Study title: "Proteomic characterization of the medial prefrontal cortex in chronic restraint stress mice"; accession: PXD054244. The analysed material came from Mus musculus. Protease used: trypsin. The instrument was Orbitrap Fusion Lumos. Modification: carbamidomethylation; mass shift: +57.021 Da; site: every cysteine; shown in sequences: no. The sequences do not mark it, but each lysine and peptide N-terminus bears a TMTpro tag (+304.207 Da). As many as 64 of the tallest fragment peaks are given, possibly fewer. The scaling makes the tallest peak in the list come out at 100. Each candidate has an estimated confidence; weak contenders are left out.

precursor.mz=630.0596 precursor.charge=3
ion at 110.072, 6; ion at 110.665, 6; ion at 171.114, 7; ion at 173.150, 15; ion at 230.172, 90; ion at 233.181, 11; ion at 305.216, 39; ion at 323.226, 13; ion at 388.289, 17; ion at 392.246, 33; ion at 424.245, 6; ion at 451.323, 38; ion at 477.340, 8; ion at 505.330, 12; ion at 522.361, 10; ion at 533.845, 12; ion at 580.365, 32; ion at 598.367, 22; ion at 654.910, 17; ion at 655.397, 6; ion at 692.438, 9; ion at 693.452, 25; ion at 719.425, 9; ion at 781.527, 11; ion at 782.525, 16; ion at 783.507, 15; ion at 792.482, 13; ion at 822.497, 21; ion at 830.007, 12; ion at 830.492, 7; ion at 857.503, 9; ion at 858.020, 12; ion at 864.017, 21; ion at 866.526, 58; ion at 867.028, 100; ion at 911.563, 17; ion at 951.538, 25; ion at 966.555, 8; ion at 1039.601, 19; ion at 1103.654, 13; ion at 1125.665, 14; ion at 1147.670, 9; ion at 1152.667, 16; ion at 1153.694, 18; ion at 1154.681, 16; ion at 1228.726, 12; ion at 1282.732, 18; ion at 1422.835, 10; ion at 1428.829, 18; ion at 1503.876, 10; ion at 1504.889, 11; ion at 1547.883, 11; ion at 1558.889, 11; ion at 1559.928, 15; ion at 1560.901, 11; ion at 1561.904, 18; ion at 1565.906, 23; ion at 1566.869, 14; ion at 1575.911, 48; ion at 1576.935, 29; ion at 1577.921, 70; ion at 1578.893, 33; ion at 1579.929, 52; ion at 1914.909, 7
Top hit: SLKEEIEK (possible, 50%) or SLKEELEK (possible, 50%)
Observed mass: 1887.157 Da
Annotation, taking the likeliest candidate:
ion at 110.072, 6 "?"; ion at 110.665, 6 "?"; ion at 171.114, 7 "?"; ion at 173.150, 15 "?"; ion at 230.172, 90 "?"; ion at 233.181, 11 "?"; ion at 305.216, 39 "cleaved tag"; ion at 323.226, 13 "?"; ion at 388.289, 17 "?"; ion at 392.246, 33 "b1+"; ion at 424.245, 6 "?"; ion at 451.323, 38 "y1+"; ion at 477.340, 8 "a2+"; ion at 505.330, 12 "b2+"; ion at 522.361, 10 "?"; ion at 533.845, 12 "b4++"; ion at 580.365, 32 "y2+"; ion at 598.367, 22 "b5++"; ion at 654.910, 17 "b6++"; ion at 655.397, 6 "?"; ion at 692.438, 9 "?"; ion at 693.452, 25 "y3+"; ion at 719.425, 9 "b7++"; ion at 781.527, 11 "?"; ion at 782.525, 16 "?"; ion at 783.507, 15 "?"; ion at 792.482, 13 "?"; ion at 822.497, 21 "y4+"; ion at 830.007, 12 "?"; ion at 830.492, 7 "?"; ion at 857.503, 9 "?"; ion at 858.020, 12 "?"; ion at 864.017, 21 "?"; ion at 866.526, 58 "?"; ion at 867.028, 100 "?"; ion at 911.563, 17 "?"; ion at 951.538, 25 "y5+"; ion at 966.555, 8 "?"; ion at 1039.601, 19 "?"; ion at 1103.654, 13 "?"; ion at 1125.665, 14 "?"; ion at 1147.670, 9 "?"; ion at 1152.667, 16 "?"; ion at 1153.694, 18 "?"; ion at 1154.681, 16 "?"; ion at 1228.726, 12 "?"; ion at 1282.732, 18 "?"; ion at 1422.835, 10 "?"; ion at 1428.829, 18 "?"; ion at 1503.876, 10 "?"; ion at 1504.889, 11 "?"; ion at 1547.883, 11 "?"; ion at 1558.889, 11 "?"; ion at 1559.928, 15 "?"; ion at 1560.901, 11 "?"; ion at 1561.904, 18 "?"; ion at 1565.906, 23 "?"; ion at 1566.869, 14 "?"; ion at 1575.911, 48 "?"; ion at 1576.935, 29 "?"; ion at 1577.921, 70 "?"; ion at 1578.893, 33 "?"; ion at 1579.929, 52 "?"; ion at 1914.909, 7 "?"